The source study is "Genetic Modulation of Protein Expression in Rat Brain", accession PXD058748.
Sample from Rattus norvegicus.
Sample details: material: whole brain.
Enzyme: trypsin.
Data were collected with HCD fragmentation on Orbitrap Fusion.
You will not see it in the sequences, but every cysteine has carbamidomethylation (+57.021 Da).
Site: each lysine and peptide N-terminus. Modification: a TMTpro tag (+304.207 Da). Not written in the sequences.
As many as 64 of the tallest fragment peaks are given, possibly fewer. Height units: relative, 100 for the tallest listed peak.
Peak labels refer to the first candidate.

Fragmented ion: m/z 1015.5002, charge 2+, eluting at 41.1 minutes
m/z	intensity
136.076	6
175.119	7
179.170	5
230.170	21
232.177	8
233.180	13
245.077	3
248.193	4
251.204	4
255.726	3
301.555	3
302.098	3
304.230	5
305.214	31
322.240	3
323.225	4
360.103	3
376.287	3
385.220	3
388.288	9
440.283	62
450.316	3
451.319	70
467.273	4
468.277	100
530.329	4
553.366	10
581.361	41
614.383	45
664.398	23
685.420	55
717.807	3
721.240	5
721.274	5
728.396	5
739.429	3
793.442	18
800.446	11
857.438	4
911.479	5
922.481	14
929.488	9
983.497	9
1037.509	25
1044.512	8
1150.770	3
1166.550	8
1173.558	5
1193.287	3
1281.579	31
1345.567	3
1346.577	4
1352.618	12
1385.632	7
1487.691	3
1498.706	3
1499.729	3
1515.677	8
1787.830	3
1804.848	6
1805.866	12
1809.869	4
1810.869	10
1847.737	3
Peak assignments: immonium Y (136.076), internal-ED (245.077), tag ion (305.214), internal-DED (360.103), a1 (440.283), y1 (451.319), b1 (468.277), a2 (553.366), b2 (581.361), y2 (614.383), b3-CH4SO (664.398), y3 (685.420), b3 (728.396), b4-CH4SO (793.442), y4 (800.446), b4 (857.438), y5-H2O (911.479), b5-CH4SO (922.481), y5 (929.488), precursor-CH4SO²⁺ (983.497), b6-CH4SO (1037.509), y6 (1044.512), b7-CH4SO (1166.550), y7 (1173.558), b8-CH4SO (1281.579), b8 (1345.567), b8+i (1346.577), b9-CH4SO (1352.618), y9-CH4SO (1385.632), b10-CH4SO (1515.677)
Interpretation: YLM(+15.99)EEDEDAYK
Probability: 0.99
Mods: oxidation on M3
Calculated monoisotopic mass: 2028.9847 Da
Error: +0.6 ppm
Backbone bonds with an ion: 10 of 10
Neutral mass: 2028.986 Da
Order not fixed by the main ion series: none